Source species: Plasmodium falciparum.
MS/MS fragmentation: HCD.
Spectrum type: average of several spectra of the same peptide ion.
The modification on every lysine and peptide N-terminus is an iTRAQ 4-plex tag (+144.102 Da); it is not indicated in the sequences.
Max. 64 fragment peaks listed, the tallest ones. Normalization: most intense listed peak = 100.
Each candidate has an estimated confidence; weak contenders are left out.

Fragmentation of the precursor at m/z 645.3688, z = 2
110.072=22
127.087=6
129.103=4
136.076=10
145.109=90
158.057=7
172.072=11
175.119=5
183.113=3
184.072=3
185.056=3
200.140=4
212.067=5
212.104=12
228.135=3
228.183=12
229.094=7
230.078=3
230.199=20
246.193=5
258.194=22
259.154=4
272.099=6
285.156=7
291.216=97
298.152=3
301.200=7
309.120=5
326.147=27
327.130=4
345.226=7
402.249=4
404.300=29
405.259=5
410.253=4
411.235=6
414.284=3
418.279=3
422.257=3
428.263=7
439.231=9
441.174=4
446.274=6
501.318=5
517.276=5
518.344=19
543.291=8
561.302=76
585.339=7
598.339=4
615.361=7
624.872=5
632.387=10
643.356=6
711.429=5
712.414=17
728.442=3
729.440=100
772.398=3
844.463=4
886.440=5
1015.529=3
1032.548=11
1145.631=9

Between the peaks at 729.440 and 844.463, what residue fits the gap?
Gap: 115.023 | Match: aspartate (D) | Residue mass: 115.027

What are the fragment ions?
whole tag 145.11
internal NI-CO 200.14
internal PN 212.10
internal NI 228.14
internal NN 229.09
a1 230.20
b1 258.19
y1 291.22
internal PNN 326.15
internal DPN 327.13
b2 345.23
y2 404.30
a3 418.28
b3-H2O 428.26
internal PNNI 439.23
internal DPNN 441.17
b3 446.27
y3-NH3 501.32
y3 518.34
b4-H2O 543.29
b4 561.30
y4-NH3 615.36
y4 632.39
y5-NH3 712.41
y5 729.44
b6 772.40
y6 844.46
b7 886.44
y8-NH3 1015.53
y8 1032.55

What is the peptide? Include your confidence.
- ISTDPNNIK | 0.99

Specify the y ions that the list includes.
y1, y2, y3, y4, y5, y6 and y8.

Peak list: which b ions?
b1, b2, b3, b4, b6 and b7.

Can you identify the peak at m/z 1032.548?
The peak at m/z 1032.548 is assigned to y8, which represents the last 8 residues (STDPNNIK), charge 1+.